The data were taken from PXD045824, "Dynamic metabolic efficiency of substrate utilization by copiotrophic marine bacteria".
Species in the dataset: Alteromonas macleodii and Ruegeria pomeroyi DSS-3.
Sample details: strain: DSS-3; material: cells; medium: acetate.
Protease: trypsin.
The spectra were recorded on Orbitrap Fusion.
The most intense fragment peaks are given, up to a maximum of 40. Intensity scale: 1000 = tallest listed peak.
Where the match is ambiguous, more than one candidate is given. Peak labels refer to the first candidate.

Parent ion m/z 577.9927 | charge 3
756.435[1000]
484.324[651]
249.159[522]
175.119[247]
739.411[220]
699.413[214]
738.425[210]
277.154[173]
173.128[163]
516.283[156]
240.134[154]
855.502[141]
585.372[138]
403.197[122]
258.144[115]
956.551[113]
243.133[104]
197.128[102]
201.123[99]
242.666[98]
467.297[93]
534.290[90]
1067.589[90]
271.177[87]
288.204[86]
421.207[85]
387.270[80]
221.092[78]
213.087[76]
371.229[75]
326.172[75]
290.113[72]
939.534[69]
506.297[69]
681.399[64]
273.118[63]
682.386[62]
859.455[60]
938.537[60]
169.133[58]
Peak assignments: 175.12 y1 +R, 288.20 y2 +I, 387.27 y3 +V, 484.32 y4 +P, 242.67 y4++, 585.37 y5 +T, 699.41 y6 +N, 756.44 y7 +G, 855.50 y8 +V, 956.55 y9 +T, 277.15 b2 +LY, 421.21 b4 +GS, 534.29 b5 +I, 271.18 y2-NH3, 467.30 y4-NH3, 681.40 y6-H2O, 682.39 y6-NH3, 738.43 y7-H2O, 739.41 y7-NH3, 938.54 y9-H2O, 1067.59 y10-H2O, 403.20 b4-H2O, 516.28 b5-H2O, 859.46 b8-H2O, 249.16 a2, 506.30 a5, 169.13 int PV-CO, 173.13 int SI-CO, 197.13 int PV, 201.12 int SI, 221.09 int YG, 240.13 int GSI-H2O, 243.13 int LE, 258.14 int GSI, 273.12 int GNT, 371.23 int GSIL, 939.53 y9-H2O isotope
Hits:
#1 LYGSILETVGNTPVIR, 99%
PTMs: none; Error: -0.2 ppm; Explained intensity: 96%; Bond coverage: 12 of 15; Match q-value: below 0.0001; Order not fixed by the main ion series: L1-Y2, G3-S4, L6-E7